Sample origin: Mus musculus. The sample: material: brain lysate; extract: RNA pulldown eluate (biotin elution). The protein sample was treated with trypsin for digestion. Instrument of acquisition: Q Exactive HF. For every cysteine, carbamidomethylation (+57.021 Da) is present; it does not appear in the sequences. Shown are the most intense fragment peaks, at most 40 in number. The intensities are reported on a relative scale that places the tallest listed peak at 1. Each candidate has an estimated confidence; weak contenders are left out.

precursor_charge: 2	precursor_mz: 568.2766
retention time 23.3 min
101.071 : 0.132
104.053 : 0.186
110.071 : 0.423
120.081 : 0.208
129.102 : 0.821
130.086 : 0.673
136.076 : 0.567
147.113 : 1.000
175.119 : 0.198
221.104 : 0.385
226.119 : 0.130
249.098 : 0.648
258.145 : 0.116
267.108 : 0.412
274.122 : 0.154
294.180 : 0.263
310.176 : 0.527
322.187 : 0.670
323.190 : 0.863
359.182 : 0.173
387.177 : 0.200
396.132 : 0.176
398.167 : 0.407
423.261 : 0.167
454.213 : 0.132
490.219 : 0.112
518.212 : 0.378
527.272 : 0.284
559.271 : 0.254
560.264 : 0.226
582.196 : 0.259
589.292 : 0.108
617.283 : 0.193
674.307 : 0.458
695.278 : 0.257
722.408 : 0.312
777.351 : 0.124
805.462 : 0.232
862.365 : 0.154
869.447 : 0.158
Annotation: 147.113 y1; 310.176 y2; 423.261 y3; 722.408 y6; 869.447 y7; 267.108 b2; 129.102 y1-H2O; 130.086 y1-NH3; 249.098 b2-H2O; 396.132 b3-H2O; 582.196 b5-H2O; 695.278 b6-H2O; 559.271 prec-H2O^2+; 104.053 immonium M; 110.071 immonium H; 136.076 immonium Y
Top candidate: EHM[+15.9949]GEILYK
Estimated confidence: 99%
Could also be: none found
Formula: C50H78N12O16S | Species: Mus musculus | Observed mass: 1134.539 Da